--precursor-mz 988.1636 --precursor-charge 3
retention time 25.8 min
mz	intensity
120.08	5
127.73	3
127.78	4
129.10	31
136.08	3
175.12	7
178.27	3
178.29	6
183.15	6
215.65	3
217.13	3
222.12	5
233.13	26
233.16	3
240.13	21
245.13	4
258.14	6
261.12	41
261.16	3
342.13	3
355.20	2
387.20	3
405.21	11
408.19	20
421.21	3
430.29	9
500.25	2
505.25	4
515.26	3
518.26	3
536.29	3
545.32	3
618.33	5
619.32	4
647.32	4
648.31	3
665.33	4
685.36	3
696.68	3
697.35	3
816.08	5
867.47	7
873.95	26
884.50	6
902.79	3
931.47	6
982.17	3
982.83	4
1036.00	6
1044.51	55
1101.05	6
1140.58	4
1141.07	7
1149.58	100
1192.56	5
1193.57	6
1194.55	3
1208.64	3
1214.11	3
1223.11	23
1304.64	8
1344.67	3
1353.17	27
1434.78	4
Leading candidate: EKPYFPIPEDC[Carbamidomethyl]TFIQNVPLEDRVR (confidence 99%)
Molecular formula: C134H204N34O40S
Share of listed intensity explained: 79%
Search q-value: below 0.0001
Protein match: Heterogeneous nuclear ribonucleoprotein U (Hnrnpu, Q8VEK3)
Position in protein: 439-462
Precursor neutral mass: 2961.469 Da
Residues whose order the peaks leave open: E1-K2, P8-E9, C11-V17, P18-E20, R22-V23
Fragment annotation:
175.12 y1
430.29 y3
215.65 y3++
545.32 y4
884.50 y7
873.95 y14++
931.47 y15++
1044.51 y17++
1101.05 y18++
1149.58 y19++
1223.11 y20++
1304.64 y21++
1353.17 y22++
258.14 b2
355.20 b3
518.26 b4
665.33 b5
867.47 y7-NH3
1208.64 y10-NH3
1036.00 y17-NH3++
1140.58 y19-H2O++
1141.07 y19-NH3++
1214.11 y20-H2O++
1344.67 y22-NH3++
240.13 b2-H2O
500.25 b4-H2O
647.32 b5-H2O
648.31 b5-NH3
982.17 precursor-H2O+++
217.13 int(FP-CO)
233.13 int(PY-CO)
245.13 int(FP)
261.12 int(PY)
342.13 int(PED)
408.19 int(PYF)
505.25 int(PYFP)
536.29 int(KPYF)
618.33 int(PYFPI)
120.08 immonium F
136.08 immonium Y

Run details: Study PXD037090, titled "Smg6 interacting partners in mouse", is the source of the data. The material is from Mus musculus. Sample conditions: material: chromatoid body from testis; genotype: control (Smg6 floxed, Ngn3-Cre negative); extract: DDX4 immunoprecipitation (chromatoid body isolation). Protease used: trypsin. Instrument and fragmentation method: LTQ Orbitrap Elite, HCD.